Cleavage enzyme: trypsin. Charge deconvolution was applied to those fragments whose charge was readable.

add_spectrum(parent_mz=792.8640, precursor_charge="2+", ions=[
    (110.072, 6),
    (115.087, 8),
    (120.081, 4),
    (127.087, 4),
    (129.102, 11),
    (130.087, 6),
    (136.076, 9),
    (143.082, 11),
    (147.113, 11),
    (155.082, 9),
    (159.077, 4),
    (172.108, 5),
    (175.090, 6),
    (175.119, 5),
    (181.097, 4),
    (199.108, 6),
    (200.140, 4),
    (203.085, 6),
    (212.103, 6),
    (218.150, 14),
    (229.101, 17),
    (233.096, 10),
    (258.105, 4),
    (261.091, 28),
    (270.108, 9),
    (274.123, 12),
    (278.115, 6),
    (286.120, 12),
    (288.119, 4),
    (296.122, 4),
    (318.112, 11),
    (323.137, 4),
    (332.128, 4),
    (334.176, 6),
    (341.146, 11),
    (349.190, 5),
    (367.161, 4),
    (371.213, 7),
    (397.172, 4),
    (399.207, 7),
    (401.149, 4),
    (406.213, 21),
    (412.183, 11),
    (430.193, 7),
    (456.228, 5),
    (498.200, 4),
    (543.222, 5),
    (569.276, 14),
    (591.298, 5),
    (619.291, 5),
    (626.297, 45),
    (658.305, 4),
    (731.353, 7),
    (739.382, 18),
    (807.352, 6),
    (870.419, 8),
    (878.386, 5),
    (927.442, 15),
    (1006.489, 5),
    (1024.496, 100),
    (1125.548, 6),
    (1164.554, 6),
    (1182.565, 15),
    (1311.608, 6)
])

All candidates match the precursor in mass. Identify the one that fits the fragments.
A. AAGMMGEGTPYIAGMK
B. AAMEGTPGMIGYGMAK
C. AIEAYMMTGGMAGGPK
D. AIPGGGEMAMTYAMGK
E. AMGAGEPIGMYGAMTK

B, peptide AAMEGTPGMIGYGMAK. Ion matches (b and y): 3 for A, 15 for B, 1 for C, 3 for D and 2 for E.

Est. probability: 0.99
Peak annotations:
115.087,a2
127.087,int. PG-CO
129.102,y1-H2O
130.087,y1-NH3
136.076,Y immonium
143.082,b2
147.113,y1
155.082,int. PG
159.077,int. GT
175.090,int. AM-CO
181.097,int. TP-H2O
199.108,int. TP
200.140,y2-H2O
203.085,int. AM
218.150,y2
233.096,int. ME-CO
261.091,int. ME
270.108,int. EGT-H2O
274.123,b3
278.115,int. GYG
286.120,int. PGM
288.119,int. EGT
318.112,int. MEG
332.128,int. AME
334.176,int. IGY
349.190,y3
399.207,int. PGMI
406.213,y4
456.228,int. PGMIG
543.222,b6-H2O
569.276,y5
619.291,int. PGMIGY
626.297,y6
739.382,y7
870.419,y8
927.442,y9
1024.496,y10
1125.548,y11
1164.554,y12-H2O
1182.565,y12
1311.608,y13